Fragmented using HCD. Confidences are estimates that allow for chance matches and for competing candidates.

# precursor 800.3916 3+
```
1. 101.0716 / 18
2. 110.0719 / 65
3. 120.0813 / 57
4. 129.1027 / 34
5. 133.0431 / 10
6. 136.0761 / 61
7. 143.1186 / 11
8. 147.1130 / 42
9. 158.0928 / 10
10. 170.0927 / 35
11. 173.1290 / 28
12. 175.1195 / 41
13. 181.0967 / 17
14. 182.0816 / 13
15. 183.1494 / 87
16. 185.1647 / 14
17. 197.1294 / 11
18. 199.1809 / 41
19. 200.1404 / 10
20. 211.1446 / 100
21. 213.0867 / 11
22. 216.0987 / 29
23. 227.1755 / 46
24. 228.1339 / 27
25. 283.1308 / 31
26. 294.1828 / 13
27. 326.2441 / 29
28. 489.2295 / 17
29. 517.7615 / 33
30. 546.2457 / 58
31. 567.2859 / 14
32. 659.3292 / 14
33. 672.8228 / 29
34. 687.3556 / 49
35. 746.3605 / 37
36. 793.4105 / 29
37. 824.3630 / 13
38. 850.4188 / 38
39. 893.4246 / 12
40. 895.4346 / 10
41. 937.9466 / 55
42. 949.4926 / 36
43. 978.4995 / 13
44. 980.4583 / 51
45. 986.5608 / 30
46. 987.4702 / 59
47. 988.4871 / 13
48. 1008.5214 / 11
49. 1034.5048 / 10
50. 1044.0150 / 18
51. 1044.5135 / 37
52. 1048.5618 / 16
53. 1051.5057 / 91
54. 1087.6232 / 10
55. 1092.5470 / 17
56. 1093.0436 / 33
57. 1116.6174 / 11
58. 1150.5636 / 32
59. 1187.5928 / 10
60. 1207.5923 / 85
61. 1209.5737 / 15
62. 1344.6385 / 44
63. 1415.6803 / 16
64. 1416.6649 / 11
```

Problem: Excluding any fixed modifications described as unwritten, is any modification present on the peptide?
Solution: Yes, record carbamidomethylation on C7 and carbamidomethylation on C22.

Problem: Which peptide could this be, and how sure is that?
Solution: GGTPLVC[+57.0215]EGLAHGVASFSLGPC[+57.0215]GR [secure]

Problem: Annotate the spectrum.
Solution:
110.0719 → H immonium
120.0813 → F immonium
133.0431 → C(cam) immonium
158.0928 → y1-NH3+
175.1195 → y1+
183.1494 → PL-CO internal
211.1446 → PL internal
216.0987 → b3+
228.1339 → GVA internal
489.2295 → y4+
546.2457 → y5+
659.3292 → y6+
672.8228 → y13++
746.3605 → y7+
793.4105 → y16++
893.4246 → y8+
937.9466 → y18++
980.4583 → y9+
987.4702 → y19++
1044.0150 → y20++
1044.5135 → y20++ isotope
1051.5057 → y10+
1092.5470 → y21++
1093.0436 → y21++ isotope
1150.5636 → y11+
1207.5923 → y12+
1344.6385 → y13+
1415.6803 → y14+

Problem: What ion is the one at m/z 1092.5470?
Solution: The ion observed at m/z 1092.5470 is y21++. It represents the last 21 residues (PLVCEGLAHGVASFSLGPCGR), charge 2+.

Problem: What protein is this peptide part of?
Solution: Azurocidin (AZU1, P20160), residues 201 to 224.